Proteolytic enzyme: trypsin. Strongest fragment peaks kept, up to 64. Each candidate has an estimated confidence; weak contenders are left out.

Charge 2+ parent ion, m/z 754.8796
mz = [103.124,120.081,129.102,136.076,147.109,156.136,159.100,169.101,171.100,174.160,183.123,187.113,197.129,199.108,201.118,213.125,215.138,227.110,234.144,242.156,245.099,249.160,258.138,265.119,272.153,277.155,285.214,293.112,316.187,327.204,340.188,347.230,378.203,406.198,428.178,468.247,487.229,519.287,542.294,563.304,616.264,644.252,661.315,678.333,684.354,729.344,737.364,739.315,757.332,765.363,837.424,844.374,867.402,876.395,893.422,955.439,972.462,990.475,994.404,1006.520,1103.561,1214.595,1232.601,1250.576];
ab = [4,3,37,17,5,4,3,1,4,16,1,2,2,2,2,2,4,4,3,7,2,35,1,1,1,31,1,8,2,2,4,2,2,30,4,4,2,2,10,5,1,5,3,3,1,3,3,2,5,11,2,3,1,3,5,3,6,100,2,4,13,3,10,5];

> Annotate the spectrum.
129.102 = y1-H2O | 136.076 = immonium Y | 234.144 = y2 | 249.160 = a2 | 265.119 = YE-CO internal | 277.155 = b2 | 293.112 = YE internal | 340.188 = ELP internal | 347.230 = y3 | 378.203 = a3 | 406.198 = b3 | 428.178 = PQSD internal | 468.247 = ELPQ internal | 487.229 = y9-NH3(2+) | 519.287 = b4 | 563.304 = y5 | 644.252 = PQSDSE internal | 678.333 = y6 | 765.363 = y7 | 876.395 = y8-NH3 | 893.422 = y8 | 972.462 = y9-H2O | 990.475 = y9 | 1103.561 = y10 | 1214.595 = y11-H2O | 1232.601 = y11

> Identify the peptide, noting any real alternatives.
{"LYELPQSDSELSK": "99%"}

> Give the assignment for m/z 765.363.
The peak at m/z 765.363 is the ion y7, which here means the last 7 residues (SDSELSK), charge 1+.

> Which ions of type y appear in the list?
y2, y3, y5, y6, y7, y8, y9, y10 and y11.

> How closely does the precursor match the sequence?
The theoretical value, m/z 754.8776, yields a relative error of +2.7 ppm.

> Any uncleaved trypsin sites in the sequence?
Missed cleavages: none.